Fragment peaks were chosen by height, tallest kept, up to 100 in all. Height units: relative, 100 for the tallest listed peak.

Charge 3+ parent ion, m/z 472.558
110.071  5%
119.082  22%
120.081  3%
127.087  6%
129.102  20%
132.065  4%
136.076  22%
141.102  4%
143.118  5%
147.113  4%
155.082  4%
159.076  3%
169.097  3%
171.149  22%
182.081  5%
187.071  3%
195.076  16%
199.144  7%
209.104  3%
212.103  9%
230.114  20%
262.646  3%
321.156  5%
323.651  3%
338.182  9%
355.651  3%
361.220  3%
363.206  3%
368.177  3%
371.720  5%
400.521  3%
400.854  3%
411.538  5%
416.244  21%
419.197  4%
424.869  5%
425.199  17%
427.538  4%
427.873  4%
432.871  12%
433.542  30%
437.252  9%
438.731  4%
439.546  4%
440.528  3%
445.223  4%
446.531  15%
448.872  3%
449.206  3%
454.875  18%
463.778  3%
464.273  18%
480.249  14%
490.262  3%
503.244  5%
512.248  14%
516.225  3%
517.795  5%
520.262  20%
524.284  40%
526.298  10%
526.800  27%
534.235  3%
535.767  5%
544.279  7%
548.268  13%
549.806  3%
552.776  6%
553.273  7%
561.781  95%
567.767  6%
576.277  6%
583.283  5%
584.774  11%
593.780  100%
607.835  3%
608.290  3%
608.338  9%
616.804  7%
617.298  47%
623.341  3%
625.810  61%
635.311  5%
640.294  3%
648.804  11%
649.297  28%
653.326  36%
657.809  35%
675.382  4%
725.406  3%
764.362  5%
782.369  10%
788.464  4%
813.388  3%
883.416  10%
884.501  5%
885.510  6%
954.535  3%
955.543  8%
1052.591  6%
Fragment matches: 182.081 [y1 +Y], 338.182 [y2 +R], 437.252 [y3 +V], 524.284 [y4 +S], 262.646 [y4(2+)], 653.326 [y5 +E], 782.369 [y6 +E], 883.416 [y7 +T], 520.262 [y8(2+) +R], 593.780 [y9(2+) +M[+15.9949]], 657.809 [y10(2+) +Q], 230.114 [b2 +TQ], 321.156 [y2-NH3], 635.311 [y5-H2O], 764.362 [y6-H2O], 561.781 [y9-CH4SO(2+)], 584.774 [y9-H2O(2+)], 625.810 [y10-CH4SO(2+)], 648.804 [y10-H2O(2+)], 649.297 [y10-NH3(2+)], 212.103 [b2-H2O], 516.225 [b4-NH3], 534.235 [int M[+15.9949]RTE], 136.076 [imm Y]
Best candidate: TQM[+15.9949]RTEESVRY
ID confidence: near certain, 99%
PTMs: oxidation on M3 | Calculated monoisotopic mass: 1414.6511 Da | Explained intensity: 48% | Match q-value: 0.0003 | Protein match: Desmoplakin (DSP, P15924) | Order not fixed by the main ion series: none

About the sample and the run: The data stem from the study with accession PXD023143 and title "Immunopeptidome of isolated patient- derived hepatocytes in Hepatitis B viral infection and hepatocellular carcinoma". The sample was taken from Homo sapiens. No protease step here; the peptides were measured undigested. MS instrument: Orbitrap Fusion Lumos | fragmentation: HCD.